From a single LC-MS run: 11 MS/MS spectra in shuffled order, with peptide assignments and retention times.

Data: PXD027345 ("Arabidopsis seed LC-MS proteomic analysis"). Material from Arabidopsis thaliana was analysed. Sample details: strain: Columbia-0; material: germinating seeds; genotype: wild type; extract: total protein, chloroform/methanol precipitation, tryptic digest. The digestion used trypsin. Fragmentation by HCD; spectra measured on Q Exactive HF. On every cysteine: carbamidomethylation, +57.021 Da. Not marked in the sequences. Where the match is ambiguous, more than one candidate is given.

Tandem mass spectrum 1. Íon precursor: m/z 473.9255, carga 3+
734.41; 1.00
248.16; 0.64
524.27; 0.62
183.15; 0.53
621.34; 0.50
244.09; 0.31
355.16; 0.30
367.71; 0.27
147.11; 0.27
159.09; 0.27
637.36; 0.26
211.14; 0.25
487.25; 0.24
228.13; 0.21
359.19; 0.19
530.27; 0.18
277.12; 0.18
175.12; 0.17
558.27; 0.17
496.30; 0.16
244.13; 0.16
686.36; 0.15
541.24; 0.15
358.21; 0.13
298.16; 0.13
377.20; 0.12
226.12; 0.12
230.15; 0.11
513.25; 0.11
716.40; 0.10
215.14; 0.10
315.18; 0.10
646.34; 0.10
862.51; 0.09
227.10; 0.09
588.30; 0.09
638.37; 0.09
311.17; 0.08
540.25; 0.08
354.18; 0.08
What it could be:
  KDQWKPIFETK - 99%
Marked peaks:
y1	147.11
y2	248.16
y3	377.20
y4	524.27
y5	637.36
y6	734.41
y6 2+	367.71
y7	862.51
y10 2+	646.34
b2	244.13
b4	558.27
b5	686.36
y2-H2O	230.15
y3-H2O	359.19
y6-H2O	716.40
b2-H2O	226.12
b2-NH3	227.10
b3-H2O	354.18
b3-NH3	355.16
b4-H2O	540.25
b4-NH3	541.24
a4	530.27
PI-CO internal	183.15
PI internal	211.14
DQ internal	244.09
FE internal	277.12
WK internal	315.18
PIF internal	358.21
PIFE internal	487.25
PIFET internal	588.30
immonium W	159.09
tR = 19.8 min

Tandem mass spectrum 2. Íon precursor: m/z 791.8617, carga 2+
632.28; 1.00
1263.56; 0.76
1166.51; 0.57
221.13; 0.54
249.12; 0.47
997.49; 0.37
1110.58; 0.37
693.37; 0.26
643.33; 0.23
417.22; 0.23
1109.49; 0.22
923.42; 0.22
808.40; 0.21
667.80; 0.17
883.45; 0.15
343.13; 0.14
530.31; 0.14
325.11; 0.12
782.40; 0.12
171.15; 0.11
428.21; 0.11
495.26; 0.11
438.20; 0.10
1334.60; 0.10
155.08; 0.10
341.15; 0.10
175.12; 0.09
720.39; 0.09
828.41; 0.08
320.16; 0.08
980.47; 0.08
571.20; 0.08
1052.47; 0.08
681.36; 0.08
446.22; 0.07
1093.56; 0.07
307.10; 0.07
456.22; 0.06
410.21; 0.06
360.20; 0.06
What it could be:
  TFAPGGEDDYLGGQR - 99%
Marked peaks:
y1	175.12
y3	360.20
y5	530.31
y6	693.37
y7	808.40
y8	923.42
y9	1052.47
y10	1109.49
y12	1263.56
y12 2+	632.28
y13	1334.60
y13 2+	667.80
b2	249.12
b3	320.16
b11	1166.51
a2	221.13
PG internal	155.08
PGGE internal	341.15
PGGEDD internal	571.20
Likely interfering peptide: EGSSIINTTSVNAYK [z=2] - y4 495.26, y6 681.36, y7 782.40, y8 883.45, y9 997.49, y10 1110.58
tR = 26.3 min

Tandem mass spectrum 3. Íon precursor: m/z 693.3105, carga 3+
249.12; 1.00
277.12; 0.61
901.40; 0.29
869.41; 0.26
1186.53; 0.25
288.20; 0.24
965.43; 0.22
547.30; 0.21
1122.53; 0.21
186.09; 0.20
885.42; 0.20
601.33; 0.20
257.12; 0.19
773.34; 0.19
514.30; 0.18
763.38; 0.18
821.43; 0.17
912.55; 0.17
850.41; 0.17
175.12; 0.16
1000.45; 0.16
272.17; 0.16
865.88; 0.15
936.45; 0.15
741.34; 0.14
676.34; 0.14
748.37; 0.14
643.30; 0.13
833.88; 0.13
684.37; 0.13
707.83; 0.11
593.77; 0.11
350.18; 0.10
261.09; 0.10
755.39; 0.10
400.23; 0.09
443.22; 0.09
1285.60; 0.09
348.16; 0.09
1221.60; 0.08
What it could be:
  FEAGQMEVWDHM(ox)SPELR - 99%
Marked peaks:
y1	175.12
y2	288.20
y4	514.30
y5	601.33
y6	748.37
y7	885.42
y7 2+	443.22
y8	1000.45
y9	1186.53
y9 2+	593.77
y10	1285.60
y10 2+	643.30
y11 2+	707.83
y12 2+	773.34
y14 2+	865.88
y15 2+	901.40
b2	277.12
b3	348.16
y6-CH4SO	684.37
y7-CH4SO	821.43
y8-CH4SO	936.45
y9-CH4SO	1122.53
y10-CH4SO	1221.60
y12-CH4SO 2+	741.34
y14-CH4SO 2+	833.88
y15-CH4SO 2+	869.41
a2	249.12
AGQ internal	257.12
ME internal	261.09
tR = 34.3 min

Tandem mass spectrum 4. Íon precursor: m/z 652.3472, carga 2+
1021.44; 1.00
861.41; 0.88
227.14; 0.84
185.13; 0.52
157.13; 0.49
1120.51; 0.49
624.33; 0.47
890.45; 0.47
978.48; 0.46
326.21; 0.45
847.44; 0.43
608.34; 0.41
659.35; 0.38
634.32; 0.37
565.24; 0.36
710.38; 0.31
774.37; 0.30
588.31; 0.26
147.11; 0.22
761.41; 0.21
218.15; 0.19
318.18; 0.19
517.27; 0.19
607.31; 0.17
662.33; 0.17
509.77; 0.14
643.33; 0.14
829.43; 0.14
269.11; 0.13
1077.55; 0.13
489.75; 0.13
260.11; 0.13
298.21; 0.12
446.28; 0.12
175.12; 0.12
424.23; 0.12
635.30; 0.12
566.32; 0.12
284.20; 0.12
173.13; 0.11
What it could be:
  (ac)-ALVMHTYKGNK - 99%
Marked peaks:
y1	147.11
y3	318.18
y6	710.38
y7	847.44
y7 2+	424.23
y8	978.48
y8 2+	489.75
y9	1077.55
b2	227.14
b3	326.21
y7-H2O	829.43
a3	298.21
Likely interfering peptide: AIVCSDAAAEAAR [z=2] - y1 175.12, b2 185.13, b3 284.20, y5 517.27, y6 588.31, y7 659.35, y8 774.37, y9 861.41, y10 1021.44, y11 1120.51
tR = 17.6 min

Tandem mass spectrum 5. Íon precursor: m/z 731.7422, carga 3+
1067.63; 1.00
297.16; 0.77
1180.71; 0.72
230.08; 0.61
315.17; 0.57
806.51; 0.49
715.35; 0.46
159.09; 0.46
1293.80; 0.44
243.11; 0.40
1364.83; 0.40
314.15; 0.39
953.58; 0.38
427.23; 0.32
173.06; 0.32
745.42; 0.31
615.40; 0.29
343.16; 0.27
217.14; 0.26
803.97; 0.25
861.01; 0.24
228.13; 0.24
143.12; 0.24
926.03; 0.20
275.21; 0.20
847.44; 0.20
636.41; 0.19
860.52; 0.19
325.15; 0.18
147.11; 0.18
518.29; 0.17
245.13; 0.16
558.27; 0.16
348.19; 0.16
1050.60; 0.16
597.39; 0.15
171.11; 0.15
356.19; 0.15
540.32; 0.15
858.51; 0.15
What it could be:
  GDGLMLNQALINFGLTFLKK - 99%
Marked peaks:
y1	147.11
y2	275.21
y5	636.41
y7	806.51
y8	953.58
y9	1067.63
y10	1180.71
y11	1293.80
y12	1364.83
y14 2+	803.97
y15 2+	860.52
y16 2+	926.03
b2	173.06
b3	230.08
b4	343.16
y9-NH3	1050.60
b4-H2O	325.15
a4	315.17
GL-CO internal	143.12
GL internal	171.11
LM-CO internal	217.14
LN internal	228.13
NQ internal	243.11
LM internal	245.13
NQA internal	314.15
LNQ internal	356.19
LNQA internal	427.23
y15 2+ iso1	861.01
tR = 66.3 min

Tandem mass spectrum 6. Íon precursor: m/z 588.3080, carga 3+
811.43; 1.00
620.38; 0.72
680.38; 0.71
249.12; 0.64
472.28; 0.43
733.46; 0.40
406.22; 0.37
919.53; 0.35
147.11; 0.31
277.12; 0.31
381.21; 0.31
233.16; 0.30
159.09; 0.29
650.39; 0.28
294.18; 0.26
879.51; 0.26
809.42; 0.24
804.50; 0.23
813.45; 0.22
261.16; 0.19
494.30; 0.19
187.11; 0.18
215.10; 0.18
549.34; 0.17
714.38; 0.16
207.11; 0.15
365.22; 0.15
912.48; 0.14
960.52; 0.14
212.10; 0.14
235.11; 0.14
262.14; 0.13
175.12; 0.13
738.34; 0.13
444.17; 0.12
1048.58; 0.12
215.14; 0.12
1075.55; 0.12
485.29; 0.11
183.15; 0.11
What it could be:
  IFSFGGELTPNQPIDK - 99%
Marked peaks:
y1	147.11
y2	262.14
y4	472.28
y6	714.38
y7	811.43
y7 2+	406.22
y8	912.48
b2	261.16
b7	738.34
a2	233.16
tR = 40.9 min

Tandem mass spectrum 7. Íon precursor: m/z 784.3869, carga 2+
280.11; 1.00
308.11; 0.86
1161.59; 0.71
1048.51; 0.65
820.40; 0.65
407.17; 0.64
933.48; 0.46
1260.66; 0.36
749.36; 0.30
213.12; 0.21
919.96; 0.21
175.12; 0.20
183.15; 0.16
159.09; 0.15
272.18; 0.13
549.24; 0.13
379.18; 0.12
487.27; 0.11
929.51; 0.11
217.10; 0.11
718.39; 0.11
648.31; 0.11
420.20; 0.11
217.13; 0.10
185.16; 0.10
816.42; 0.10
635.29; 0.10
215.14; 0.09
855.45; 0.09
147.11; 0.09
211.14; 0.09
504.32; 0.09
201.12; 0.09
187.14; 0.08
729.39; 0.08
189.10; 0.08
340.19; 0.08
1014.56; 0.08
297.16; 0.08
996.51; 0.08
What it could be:
  CFVLDIATVEMNR - 99%
Marked peaks:
y1	175.12
y3	420.20
y4	549.24
y5	648.31
y6	749.36
y7	820.40
y8	933.48
y9	1048.51
y10	1161.59
y11	1260.66
b2	308.11
b3	407.17
b5	635.29
a2	280.11
a3	379.18
TV internal	201.12
tR = 46.7 min

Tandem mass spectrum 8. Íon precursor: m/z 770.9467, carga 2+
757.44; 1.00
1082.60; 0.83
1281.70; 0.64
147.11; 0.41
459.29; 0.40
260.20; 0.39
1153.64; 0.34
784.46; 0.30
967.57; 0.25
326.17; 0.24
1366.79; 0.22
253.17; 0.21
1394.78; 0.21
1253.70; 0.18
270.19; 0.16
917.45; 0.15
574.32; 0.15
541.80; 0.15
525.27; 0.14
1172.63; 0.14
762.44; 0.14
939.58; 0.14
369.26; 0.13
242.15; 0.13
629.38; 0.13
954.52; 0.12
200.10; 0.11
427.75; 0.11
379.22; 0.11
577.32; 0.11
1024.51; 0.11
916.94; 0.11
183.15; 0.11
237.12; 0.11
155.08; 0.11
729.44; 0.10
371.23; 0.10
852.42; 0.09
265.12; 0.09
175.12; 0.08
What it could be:
  IRVPYQPIDAQLK - 99%
Marked peaks:
y1	147.11
y2	260.20
y4	459.29
y5	574.32
y7	784.46
y10	1172.63
b2	270.19
b3	369.26
b5	629.38
b6	757.44
b6 2+	379.22
b7 2+	427.75
b8	967.57
b9	1082.60
b9 2+	541.80
b10	1153.64
b10 2+	577.32
b11	1281.70
b12	1394.78
y3-NH3	371.23
b2-NH3	253.17
a6	729.44
a8	939.58
a11	1253.70
a12	1366.79
parent-NH3 2+	762.44
AQ internal	200.10
QL internal	242.15
PID internal	326.17
PIDAQ internal	525.27
tR = 29.9 min

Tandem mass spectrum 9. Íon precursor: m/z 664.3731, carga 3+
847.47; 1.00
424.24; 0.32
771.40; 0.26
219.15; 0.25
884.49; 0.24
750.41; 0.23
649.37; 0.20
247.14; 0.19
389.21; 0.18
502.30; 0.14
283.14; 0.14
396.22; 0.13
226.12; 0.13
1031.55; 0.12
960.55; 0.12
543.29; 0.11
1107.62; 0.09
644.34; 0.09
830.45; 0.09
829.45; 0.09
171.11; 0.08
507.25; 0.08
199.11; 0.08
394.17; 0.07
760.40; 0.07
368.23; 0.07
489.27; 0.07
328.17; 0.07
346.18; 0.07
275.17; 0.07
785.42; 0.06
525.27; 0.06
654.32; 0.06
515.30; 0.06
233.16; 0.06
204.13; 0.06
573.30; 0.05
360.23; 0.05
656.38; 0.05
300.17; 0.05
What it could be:
  FVIEPQGLFLPTFLNAGK - 99%
Marked peaks:
y2	204.13
y3	275.17
y4	389.21
y5	502.30
y6	649.37
y7	750.41
y8	847.47
y8 2+	424.24
y9	960.55
y10	1107.62
b2	247.14
b3	360.23
b4	489.27
b7	771.40
b8	884.49
b9	1031.55
y8-H2O	829.45
a2	219.15
GL internal	171.11
PT internal	199.11
PQ internal	226.12
PQG internal	283.14
PTF-H2O internal	328.17
PTF internal	346.18
PQGL internal	396.22
PQGLF internal	543.29
PTFLN internal	573.30
PTFLNA internal	644.34
PQGLFL internal	656.38
tR = 63.0 min

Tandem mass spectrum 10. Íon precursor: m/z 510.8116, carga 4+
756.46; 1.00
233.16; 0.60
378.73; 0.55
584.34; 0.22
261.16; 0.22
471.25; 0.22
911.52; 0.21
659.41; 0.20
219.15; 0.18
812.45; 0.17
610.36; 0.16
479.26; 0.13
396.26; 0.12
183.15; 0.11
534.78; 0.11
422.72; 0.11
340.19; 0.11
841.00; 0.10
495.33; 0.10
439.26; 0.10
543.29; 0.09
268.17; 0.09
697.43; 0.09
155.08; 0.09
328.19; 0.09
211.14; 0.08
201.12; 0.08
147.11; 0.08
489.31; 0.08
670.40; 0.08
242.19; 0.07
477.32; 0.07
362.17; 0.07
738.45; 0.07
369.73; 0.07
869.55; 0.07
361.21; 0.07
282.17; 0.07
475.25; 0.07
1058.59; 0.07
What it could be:
  LFVDILKEGGVLPGIKVDK - 99%
Marked peaks:
y1	147.11
y3	361.21
y4	489.31
y6	659.41
y7	756.46
y7 2+	378.73
y8	869.55
y13 2+	670.40
y16 2+	841.00
b2	261.16
b4	475.25
y7-H2O	738.45
y7-H2O 2+	369.73
a2	233.16
PG internal	155.08
LP-CO internal	183.15
LP internal	211.14
LK internal	242.19
LPG internal	268.17
VDI internal	328.19
FVD internal	362.17
PGIK internal	396.26
PGIKV internal	495.33
PGIKVD internal	610.36
tR = 48.6 min

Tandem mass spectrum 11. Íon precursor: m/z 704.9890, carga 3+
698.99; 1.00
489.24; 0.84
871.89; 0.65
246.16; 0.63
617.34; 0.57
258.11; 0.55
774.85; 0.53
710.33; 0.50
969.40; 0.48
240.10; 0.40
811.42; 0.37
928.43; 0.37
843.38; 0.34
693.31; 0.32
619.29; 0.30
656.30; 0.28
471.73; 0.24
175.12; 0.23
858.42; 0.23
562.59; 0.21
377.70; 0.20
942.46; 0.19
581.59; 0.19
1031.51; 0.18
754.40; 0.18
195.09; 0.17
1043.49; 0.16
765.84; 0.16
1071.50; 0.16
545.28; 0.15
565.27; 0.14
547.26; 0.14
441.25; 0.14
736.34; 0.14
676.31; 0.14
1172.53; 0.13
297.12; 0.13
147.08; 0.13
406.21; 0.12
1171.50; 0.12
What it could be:
  EQLGHEGYQEMGHKGGEAR - 99%
Marked peaks:
y1	175.12
y2	246.16
y5	489.24
y6	617.34
y7	754.40
y7 2+	377.70
y8	811.42
y8 2+	406.21
y9	942.46
y9 2+	471.73
y10	1071.50
y13 2+	710.33
y14 2+	774.85
y15 2+	843.38
y16 2+	871.89
y16 3+	581.59
y17 2+	928.43
y17 3+	619.29
b2	258.11
b5	565.27
b10	1171.50
y14-H2O 2+	765.84
b2-H2O	240.10
b5-H2O	547.26
b6-H2O	676.31
parent-H2O 3+	698.99
GH internal	195.09
tR = 14.0 min